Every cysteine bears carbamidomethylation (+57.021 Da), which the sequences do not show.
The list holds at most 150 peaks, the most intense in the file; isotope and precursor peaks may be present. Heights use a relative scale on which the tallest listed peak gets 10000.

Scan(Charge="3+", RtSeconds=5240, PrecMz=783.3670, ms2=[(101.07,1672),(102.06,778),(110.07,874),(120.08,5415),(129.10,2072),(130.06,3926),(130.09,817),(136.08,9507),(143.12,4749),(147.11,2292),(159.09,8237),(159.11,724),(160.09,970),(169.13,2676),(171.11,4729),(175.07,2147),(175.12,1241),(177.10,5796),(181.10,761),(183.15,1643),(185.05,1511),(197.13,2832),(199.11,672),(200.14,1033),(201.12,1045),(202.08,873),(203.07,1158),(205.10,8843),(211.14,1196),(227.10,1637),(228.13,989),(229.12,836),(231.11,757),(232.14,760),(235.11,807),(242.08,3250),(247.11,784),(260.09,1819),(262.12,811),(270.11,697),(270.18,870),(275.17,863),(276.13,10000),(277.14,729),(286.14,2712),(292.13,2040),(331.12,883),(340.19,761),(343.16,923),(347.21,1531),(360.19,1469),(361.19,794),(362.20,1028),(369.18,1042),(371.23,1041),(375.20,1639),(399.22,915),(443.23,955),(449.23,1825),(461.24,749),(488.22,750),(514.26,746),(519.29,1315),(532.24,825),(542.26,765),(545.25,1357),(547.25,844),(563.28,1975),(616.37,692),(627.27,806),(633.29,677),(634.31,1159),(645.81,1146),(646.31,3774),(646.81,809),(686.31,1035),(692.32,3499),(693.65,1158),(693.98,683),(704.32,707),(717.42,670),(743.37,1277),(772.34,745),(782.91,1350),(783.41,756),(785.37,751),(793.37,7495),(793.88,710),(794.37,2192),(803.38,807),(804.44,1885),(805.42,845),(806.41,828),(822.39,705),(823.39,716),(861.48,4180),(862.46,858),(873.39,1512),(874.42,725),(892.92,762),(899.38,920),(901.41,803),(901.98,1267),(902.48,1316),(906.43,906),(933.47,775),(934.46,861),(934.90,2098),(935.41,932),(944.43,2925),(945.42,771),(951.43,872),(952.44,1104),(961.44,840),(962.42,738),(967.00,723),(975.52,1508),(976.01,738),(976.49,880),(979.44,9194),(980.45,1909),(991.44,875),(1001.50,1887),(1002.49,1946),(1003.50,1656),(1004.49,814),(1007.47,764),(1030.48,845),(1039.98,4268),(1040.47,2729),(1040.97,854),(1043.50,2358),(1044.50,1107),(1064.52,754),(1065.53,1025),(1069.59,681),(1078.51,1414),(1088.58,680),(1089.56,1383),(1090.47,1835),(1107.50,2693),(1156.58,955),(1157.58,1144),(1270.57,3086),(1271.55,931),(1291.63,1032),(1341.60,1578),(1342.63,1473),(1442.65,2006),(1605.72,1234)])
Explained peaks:
immonium Q	101.07
immonium E	102.06
immonium F	120.08
y1-H2O	129.10
y1-NH3	130.09
immonium Y	136.08
int(AV-CO)	143.12
y1	147.11
immonium W	159.09
immonium W+i	160.09
int(PV-CO)	169.13
int(AV)	171.11
int(SS)	175.07
a2	177.10
int(PV)	197.13
y2-H2O	200.14
y2-NH3	201.12
int(NS)	202.08
b2	205.10
int(AVG)	228.13
int(AY)	235.11
int(GDP)	270.11
y3	275.17
b3	276.13
b3+i	277.14
int(YQ)	292.13
int(AVGD)	343.16
a4	347.21
int(PVY)	360.19
y4	362.20
int(VGDP)	369.18
b4	375.20
y5	449.23
int(PVYT)	461.24
y10-H2O(2+)	545.25
b6	547.25
y6	563.28
y11-NH3(2+)	627.27
y7	692.32
b8	743.37
y8	793.37
y8+i	794.37
y16(2+)	901.41
b9	906.43
y9-H2O	961.44
y9-NH3	962.42
y9	979.44
y9+i	980.45
b10	1007.47
b11	1078.51
y10-NH3	1090.47
y10	1107.50
y11	1270.57
y12	1341.60
y13	1442.65
y14	1605.72
Sequence: GFAVGDPVYTAYQWTENSSGAK (99%)
Modified residues: none | Chemical formula: C106H150N26O35 | Precursor mass error: +1.5 ppm | Share of listed intensity explained: 55% | Backbone bonds with an ion: 17 of 21 | Source protein: Uncharacterized protein (Mp_7g06490, A0AAF6BWS5) | Location: 26-47 | Species: Marchantia polymorpha | Measured neutral mass: 2347.079 Da | Order not fixed by the main ion series: G1-F2, G5-D6, P7-V8, G20-A21
Likely also present: DSGAGYVAWGHSTVVGPFGEIVATTEHEEK, charge 4, m/z 783.37; its peaks: b2 203.07, b3 260.09, b4 331.12, y4 542.26, y6 772.34, y7 873.39, y8 944.43, y9 1043.50, y10 1156.58

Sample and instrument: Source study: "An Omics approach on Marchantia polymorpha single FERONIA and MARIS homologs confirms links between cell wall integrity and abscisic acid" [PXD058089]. The specimen is from Marchantia polymorpha. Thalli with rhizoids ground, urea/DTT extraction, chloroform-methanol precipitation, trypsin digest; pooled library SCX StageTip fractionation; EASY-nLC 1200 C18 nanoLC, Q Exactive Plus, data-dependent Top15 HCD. Sample conditions: run type: fraction series; material: thallus with rhizoids; pooled conditions: Tak-1, Tak-2, Mpfer-1, Mpmri-1; extract: strong cation exchange fractionation; fraction: SCX fraction 8. The digest was prepared with trypsin. Data were collected with HCD fragmentation on Q Exactive Plus.